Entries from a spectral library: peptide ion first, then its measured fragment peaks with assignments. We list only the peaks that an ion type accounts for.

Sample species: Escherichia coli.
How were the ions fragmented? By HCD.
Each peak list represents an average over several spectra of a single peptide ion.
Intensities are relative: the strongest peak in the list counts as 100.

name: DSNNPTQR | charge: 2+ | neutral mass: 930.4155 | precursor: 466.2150
Ion m/z & I(rel) [%] & ion \\
101.0713 & 21 & imm. Q \\
158.0925 & 9 & y1-NH3 \\
175.0715 & 22 & a2 \\
175.1188 & 89 & y1 \\
203.0662 & 15 & b2 \\
251.1431 & 7 & y4(2+) \\
286.1502 & 9 & y2-NH3 \\
299.0977 & 7 & b3-H2O \\
303.1778 & 10 & y2 \\
404.2266 & 11 & y3 \\
501.2772 & 100 & y4 \\
615.3207 & 28 & y5 \\
616.3165 & 8 & y5 M+1 \\
729.3618 & 19 & y6 \\
Confidence in the match: very strong, 99%

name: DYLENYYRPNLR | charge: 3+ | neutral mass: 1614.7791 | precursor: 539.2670
Ion m/z & I(rel) [%] & ion \\
84.0451 & 11 & imm. E-H2O \\
86.0971 & 100 & imm. L/I \\
87.0559 & 4 & imm. N \\
88.0400 & 8 & a1 \\
102.0554 & 9 & imm. E \\
136.0758 & 43 & imm. Y \\
158.0921 & 4 & y1-NH3 \\
175.1191 & 23 & y1 \\
215.1393 & 10 & internal LE-CO \\
243.1335 & 7 & internal LE \\
244.0934 & 4 & internal EN \\
251.1026 & 89 & a2 \\
279.0975 & 15 & b2 \\
288.2029 & 5 & y2 \\
491.2687 & 6 & y7(2+) \\
499.2999 & 9 & y4 \\
548.2891 & 24 & y8(2+) \\
603.8058 & 6 & y9-H2O(2+) \\
604.3015 & 6 & y9-NH3(2+) \\
612.8102 & 45 & y9(2+) \\
669.3520 & 68 & y10(2+) \\
801.4360 & 4 & y6-NH3 \\
Confidence in the match: very strong, 99%